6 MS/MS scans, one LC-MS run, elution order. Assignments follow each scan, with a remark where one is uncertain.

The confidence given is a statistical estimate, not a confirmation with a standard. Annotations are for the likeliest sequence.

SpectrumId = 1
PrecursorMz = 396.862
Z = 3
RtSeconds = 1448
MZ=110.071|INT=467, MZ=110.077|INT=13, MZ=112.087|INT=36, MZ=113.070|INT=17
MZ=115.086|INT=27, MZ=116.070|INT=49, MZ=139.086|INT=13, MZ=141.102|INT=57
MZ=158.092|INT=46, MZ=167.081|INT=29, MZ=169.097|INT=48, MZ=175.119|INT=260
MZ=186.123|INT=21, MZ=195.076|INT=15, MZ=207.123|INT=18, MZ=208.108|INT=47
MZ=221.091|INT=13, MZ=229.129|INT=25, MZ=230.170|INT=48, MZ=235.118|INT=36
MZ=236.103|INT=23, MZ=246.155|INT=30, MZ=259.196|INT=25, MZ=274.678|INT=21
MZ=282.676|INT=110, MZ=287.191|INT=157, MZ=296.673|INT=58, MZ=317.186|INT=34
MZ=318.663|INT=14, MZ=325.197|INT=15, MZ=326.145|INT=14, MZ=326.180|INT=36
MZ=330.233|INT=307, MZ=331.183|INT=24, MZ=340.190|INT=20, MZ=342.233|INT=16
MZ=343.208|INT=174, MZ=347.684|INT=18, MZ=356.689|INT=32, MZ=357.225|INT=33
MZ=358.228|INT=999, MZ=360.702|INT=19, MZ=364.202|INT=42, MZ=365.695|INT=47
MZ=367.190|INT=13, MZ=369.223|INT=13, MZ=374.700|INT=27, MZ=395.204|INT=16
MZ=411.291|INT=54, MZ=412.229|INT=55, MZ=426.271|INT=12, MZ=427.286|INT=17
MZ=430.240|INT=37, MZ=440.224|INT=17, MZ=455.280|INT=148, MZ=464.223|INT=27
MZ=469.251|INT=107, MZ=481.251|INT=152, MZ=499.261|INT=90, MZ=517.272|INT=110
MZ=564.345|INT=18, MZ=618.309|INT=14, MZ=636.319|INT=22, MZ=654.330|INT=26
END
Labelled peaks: 175.119: y1, 246.155: y2, 343.208: y3, 430.240: y4, 287.191: b1, 358.228: b2, 455.280: b3, 296.673: b4^2, 158.092: y1-NH3, 229.129: y2-NH3, 325.197: y3-H2O, 326.180: y3-NH3, 412.229: y4-H2O, 499.261: y5-H3PO4, 636.319: y6-H3PO4, 318.663: y6-H3PO4^2, 367.190: y7-H3PO4^2, 331.183: b5-H3PO4^2, 374.700: b6-H3PO4^2, 259.196: a1, 330.233: a2, 427.286: a3, 364.202: p-H3PO4^3, 141.102: AP-CO internal, 169.097: AP internal, 207.123: PH-CO internal, 235.118: PH internal, 110.071: immonium H, 112.087: immonium R-NH3, 230.170: whole tag
Possible sequences:
- [+229.1629]-GAPHS[+79.9663]SPAR: weak, 60%
- [+229.1629]-GAPHSS[+79.9663]PAR: weak, 40%
Measured neutral mass: 1187.564 Da

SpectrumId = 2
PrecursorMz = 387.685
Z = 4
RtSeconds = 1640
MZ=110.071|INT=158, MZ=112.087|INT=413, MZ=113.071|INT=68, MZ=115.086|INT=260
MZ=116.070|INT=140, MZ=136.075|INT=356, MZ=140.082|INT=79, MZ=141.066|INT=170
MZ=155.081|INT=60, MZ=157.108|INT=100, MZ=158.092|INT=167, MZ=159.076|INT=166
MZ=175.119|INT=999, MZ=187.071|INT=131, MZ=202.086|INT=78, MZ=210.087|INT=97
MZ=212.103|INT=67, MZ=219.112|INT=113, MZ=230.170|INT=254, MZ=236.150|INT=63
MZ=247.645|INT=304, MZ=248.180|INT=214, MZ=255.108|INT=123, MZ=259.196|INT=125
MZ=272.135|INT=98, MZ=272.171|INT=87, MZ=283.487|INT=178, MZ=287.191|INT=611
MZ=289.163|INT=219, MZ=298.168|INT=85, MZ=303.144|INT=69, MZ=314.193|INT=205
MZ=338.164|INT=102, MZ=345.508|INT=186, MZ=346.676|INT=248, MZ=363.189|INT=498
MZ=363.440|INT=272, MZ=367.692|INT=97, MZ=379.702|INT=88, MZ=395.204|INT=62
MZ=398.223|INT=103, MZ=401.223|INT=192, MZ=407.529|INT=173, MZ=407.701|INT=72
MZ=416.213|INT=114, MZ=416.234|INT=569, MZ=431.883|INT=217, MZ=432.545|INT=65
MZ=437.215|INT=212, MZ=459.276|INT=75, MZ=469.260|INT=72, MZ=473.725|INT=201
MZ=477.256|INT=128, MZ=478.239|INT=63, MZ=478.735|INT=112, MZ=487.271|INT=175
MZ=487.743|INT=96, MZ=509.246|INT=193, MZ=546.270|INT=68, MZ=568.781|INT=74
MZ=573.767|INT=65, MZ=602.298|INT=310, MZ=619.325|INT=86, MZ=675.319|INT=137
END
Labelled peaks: 175.119: y1, 247.645: y3^2, 287.191: b1, 416.234: b2, 487.271: b3, 602.298: b4, 379.702: b5^2, 437.215: b6^2, 157.108: y1-H2O, 158.092: y1-NH3, 314.193: y2-NH3, 477.256: y3-NH3, 289.163: y4-H3PO4^2, 346.676: y5-H3PO4^2, 398.223: b2-H2O, 469.260: b3-H2O, 478.735: b7-H3PO4^2, 259.196: a1, 459.276: a3, 363.189: p-H3PO4^4, 159.076: AD-CO internal, 187.071: AD internal, 272.135: DR internal, 112.087: immonium R-NH3, 136.075: immonium Y, 230.170: whole tag, 363.440: p-H3PO4^4 13C
Possible sequences:
- [+229.1629]-GEADRDT[+79.9663]YRR: very strong, 99%
Modified residues: a TMT 6/10/11-plex tag on the N-terminus and phosphorylation on T7
Bonds covered: 8 of 9
Measured neutral mass: 1546.711 Da

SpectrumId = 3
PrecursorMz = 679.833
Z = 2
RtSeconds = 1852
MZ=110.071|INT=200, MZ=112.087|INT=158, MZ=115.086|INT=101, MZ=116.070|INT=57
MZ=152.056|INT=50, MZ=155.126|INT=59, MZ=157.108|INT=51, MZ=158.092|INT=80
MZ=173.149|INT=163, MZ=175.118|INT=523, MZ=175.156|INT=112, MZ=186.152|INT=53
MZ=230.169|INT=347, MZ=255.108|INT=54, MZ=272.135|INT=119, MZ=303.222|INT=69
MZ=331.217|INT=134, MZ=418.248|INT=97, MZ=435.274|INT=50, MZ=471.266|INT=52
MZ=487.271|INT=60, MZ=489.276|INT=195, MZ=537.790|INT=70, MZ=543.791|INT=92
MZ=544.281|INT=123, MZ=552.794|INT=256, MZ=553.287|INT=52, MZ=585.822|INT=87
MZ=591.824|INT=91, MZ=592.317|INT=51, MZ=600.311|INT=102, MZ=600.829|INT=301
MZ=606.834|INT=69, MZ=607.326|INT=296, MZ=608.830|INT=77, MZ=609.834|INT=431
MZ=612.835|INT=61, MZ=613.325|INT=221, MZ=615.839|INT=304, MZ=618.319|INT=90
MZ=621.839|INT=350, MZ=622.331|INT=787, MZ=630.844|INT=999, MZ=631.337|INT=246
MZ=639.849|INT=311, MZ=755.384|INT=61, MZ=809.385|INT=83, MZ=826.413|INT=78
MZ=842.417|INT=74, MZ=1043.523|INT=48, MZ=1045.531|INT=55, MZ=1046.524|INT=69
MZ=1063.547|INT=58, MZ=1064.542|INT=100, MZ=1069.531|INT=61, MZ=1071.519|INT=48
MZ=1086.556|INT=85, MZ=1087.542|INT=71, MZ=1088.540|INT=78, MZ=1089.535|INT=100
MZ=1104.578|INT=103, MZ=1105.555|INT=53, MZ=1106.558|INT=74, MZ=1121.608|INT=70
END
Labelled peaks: 175.118: y1, 489.276: y4, 618.319: y5, 331.217: b1, 418.248: b2, 157.108: y1-H2O, 158.092: y1-NH3, 272.135: y2-NH3, 471.266: y4-H2O, 600.311: y5-H2O, 487.271: b3-H3PO4, 543.791: b8-H3PO4^2, 303.222: a1, 630.844: p-H3PO4^2, 112.087: immonium R-NH3, 230.169: whole tag
Possible sequences:
- [+229.1629]-TSS[+79.9663]RESLNR: strong, 90%
- [+229.1629]-TS[+79.9663]SRESLNR: very weak, 5%
Modified residues: a TMT 6/10/11-plex tag on the N-terminus and phosphorylation on S3
Bonds covered: 5 of 8
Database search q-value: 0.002
Measured neutral mass: 1357.651 Da

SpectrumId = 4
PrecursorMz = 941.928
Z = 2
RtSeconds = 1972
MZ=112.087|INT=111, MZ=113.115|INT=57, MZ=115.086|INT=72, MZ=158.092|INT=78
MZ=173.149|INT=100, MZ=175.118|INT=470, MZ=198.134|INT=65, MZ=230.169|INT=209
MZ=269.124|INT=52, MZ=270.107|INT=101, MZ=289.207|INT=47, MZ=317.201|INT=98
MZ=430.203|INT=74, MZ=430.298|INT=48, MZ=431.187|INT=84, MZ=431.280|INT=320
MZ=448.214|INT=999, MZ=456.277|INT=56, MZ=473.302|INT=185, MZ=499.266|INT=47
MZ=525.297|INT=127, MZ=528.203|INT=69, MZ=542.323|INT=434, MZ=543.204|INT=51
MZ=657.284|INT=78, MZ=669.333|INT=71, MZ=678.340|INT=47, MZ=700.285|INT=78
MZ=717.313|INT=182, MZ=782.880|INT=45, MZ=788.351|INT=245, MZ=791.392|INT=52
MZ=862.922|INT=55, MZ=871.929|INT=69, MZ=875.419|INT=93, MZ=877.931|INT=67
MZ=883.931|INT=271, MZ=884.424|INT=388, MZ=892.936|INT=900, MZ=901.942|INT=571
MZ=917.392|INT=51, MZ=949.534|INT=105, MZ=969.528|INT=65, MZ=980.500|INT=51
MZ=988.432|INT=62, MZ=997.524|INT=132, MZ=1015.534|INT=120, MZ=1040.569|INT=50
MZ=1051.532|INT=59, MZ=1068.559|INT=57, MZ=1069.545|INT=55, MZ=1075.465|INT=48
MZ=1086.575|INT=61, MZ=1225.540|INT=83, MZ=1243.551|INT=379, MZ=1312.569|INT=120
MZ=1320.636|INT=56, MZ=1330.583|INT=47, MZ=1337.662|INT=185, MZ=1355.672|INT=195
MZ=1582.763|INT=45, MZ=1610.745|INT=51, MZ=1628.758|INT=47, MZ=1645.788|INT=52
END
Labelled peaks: 175.118: y1, 448.214: y4, 717.313: y7, 788.351: y8, 917.392: y9, 988.432: y10, 1075.465: y11, 1243.551: y13, 317.201: b1, 473.302: b2, 158.092: y1-NH3, 430.203: y4-H2O, 431.187: y4-NH3, 700.285: y7-NH3, 1225.540: y13-H2O, 1312.569: y14-H3PO4, 456.277: b2-NH3, 542.323: b3-H3PO4, 997.524: b8-H3PO4, 499.266: b8-H3PO4^2, 1068.559: b9-H3PO4, 1337.662: b12-H3PO4, 669.333: b12-H3PO4^2, 1610.745: b15-H3PO4, 289.207: a1, 892.936: p-H3PO4^2, 270.107: PGD internal, 543.204: PGDSGE internal, 112.087: immonium R-NH3, 230.169: whole tag
Possible sequences:
- [+229.1629]-SRS[+79.9663]PASAEAPGDSGER: very strong, 99%
Modified residues: a TMT 6/10/11-plex tag on the N-terminus and phosphorylation on S3
Bonds covered: 10 of 15
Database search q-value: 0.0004
Measured neutral mass: 1881.841 Da

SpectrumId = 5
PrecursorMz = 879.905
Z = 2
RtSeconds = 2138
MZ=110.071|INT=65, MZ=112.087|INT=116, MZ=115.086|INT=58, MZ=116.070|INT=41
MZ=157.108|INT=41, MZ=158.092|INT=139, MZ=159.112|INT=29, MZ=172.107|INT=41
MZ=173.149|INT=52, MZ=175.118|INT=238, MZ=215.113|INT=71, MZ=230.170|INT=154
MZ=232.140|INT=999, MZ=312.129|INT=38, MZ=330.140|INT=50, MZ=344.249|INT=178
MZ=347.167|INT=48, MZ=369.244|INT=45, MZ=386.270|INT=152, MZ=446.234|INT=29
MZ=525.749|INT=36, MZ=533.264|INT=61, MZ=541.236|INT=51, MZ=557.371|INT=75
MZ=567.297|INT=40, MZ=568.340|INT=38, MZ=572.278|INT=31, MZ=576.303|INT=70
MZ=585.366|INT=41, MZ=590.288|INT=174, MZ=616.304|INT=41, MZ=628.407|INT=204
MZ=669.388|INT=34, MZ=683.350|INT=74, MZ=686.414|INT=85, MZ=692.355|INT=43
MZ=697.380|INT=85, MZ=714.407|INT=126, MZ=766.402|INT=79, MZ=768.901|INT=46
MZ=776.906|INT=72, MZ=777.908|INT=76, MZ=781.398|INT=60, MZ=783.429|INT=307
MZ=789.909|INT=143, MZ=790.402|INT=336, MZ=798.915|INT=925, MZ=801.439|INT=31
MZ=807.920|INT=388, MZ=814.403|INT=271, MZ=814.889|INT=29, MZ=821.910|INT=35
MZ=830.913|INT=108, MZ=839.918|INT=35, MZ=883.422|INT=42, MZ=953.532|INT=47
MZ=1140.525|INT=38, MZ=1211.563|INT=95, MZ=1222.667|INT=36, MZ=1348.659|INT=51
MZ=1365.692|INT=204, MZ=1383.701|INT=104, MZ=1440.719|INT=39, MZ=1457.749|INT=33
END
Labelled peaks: 175.118: y1, 232.140: y2, 347.167: y3, 446.234: y4, 533.264: y5, 386.270: b1, 585.366: b4, 714.407: b5, 801.439: b6, 157.108: y1-H2O, 158.092: y1-NH3, 215.113: y2-NH3, 330.140: y3-NH3, 616.304: y6-CH4SO, 568.340: b4-NH3, 697.380: b5-NH3, 783.429: b6-H2O, 557.371: a4, 686.414: a5, 830.913: p-H3PO4^2, 112.087: immonium R-NH3, 230.170: whole tag
Possible sequences:
- [+229.1629]-RAGAESPT[+79.9663]M[+15.9949]SVDGR: moderate, 70%
- [+229.1629]-RAGAES[+79.9663]PTM[+15.9949]SVDGR: very weak, 25%
- [+229.1629]-RAGAESPTM[+15.9949]S[+79.9663]VDGR: very weak, 5%
Measured neutral mass: 1757.795 Da

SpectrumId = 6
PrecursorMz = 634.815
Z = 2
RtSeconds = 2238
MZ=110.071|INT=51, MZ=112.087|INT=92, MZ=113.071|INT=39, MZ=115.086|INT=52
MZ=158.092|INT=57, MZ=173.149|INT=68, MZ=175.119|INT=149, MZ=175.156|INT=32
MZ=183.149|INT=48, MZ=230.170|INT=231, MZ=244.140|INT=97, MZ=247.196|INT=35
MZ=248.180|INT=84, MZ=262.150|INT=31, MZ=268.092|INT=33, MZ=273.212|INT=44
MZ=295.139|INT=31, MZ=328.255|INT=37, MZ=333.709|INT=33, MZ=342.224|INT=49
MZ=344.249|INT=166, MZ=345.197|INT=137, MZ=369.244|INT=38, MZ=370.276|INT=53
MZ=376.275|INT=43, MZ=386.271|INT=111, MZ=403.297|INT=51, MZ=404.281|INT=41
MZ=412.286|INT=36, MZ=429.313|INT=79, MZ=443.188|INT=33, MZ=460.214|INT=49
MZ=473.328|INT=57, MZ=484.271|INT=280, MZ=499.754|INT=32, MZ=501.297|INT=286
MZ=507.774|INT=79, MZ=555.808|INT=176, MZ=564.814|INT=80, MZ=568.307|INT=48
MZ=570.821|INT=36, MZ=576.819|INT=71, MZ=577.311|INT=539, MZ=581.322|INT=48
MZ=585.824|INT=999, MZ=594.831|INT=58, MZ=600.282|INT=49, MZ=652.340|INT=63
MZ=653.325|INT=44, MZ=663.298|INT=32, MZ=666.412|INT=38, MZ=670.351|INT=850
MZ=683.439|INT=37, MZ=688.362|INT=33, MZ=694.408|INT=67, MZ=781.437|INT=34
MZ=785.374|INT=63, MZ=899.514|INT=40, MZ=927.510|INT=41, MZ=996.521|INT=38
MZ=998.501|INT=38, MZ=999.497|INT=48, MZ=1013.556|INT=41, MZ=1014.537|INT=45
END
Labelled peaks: 175.119: y1, 386.271: b1, 501.297: b2, 927.510: b6, 158.092: y1-NH3, 244.140: y2-H3PO4, 460.214: y4-H3PO4, 670.351: y6-H3PO4, 785.374: y7-H3PO4, 484.271: b2-NH3, 581.322: b3-NH3, 694.408: b4-NH3, 781.437: b5-NH3, 996.521: b7-H3PO4, 899.514: a6, 585.824: p-H3PO4^2, 112.087: immonium R-NH3, 230.170: whole tag
Possible sequences:
- [+229.1629]-RDPISES[+79.9663]R: very strong, 98%
Modified residues: a TMT 6/10/11-plex tag on the N-terminus and phosphorylation on S7
Bonds covered: 4 of 7
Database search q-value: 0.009
Measured neutral mass: 1267.615 Da

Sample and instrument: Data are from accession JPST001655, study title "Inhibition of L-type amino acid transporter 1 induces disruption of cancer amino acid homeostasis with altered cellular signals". Species sampled: Homo sapiens. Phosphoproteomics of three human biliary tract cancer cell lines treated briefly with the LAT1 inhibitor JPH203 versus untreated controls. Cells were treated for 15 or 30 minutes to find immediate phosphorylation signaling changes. Conditions of this sample: material: biliary tract cancer cells; strain: KKU-100; time: 15 min; extract: Fe(III)-IMAC phosphopeptide enrichment. Peptides were produced with trypsin as the protease. Acquired on Q Exactive.